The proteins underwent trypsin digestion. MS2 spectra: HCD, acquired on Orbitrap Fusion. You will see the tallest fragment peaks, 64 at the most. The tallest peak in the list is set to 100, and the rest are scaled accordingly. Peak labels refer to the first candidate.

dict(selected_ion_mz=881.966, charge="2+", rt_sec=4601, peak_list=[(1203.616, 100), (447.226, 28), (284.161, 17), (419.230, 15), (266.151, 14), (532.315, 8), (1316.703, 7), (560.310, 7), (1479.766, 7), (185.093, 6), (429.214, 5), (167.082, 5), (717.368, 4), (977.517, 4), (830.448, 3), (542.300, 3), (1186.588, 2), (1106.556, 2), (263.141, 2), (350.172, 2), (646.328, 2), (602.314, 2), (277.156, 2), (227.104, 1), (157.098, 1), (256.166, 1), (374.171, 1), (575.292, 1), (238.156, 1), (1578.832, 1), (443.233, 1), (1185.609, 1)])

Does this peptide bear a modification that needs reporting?
Nope.

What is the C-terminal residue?
Arginine, symbol R.

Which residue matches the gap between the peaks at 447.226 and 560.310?
The separation is 113.084, consistent with leucine or isoleucine (L/I) at residue mass 113.084.

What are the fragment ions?
y(5): 575.292
y(6) +A: 646.328
y(7) +A: 717.368
y(8) +I: 830.448
y(9) +F: 977.517
y(10) +E: 1106.556
y(11) +P: 1203.616
y(11)++: 602.314
y(12) +I: 1316.703
y(13) +Y: 1479.766
y(14) +V: 1578.832
b(2) +PS: 185.093
b(3) +V: 284.161
b(4) +Y: 447.226
b(5) +I: 560.310
y(4)-H2O: 443.233
y(11)-H2O: 1185.609
y(11)-NH3: 1186.588
b(2)-H2O: 167.082
b(3)-H2O: 266.151
b(4)-H2O: 429.214
b(5)-H2O: 542.300
a(2): 157.098
a(3): 256.166
a(4): 419.230
a(5): 532.315
internal PE: 227.104
internal VY: 263.141
internal YI: 277.156
internal SVY: 350.172
internal PEF: 374.171

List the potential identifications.
PSVYIPEFIAANQSAR
Conf.: 99%

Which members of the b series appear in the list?
b2, b3, b4 and b5.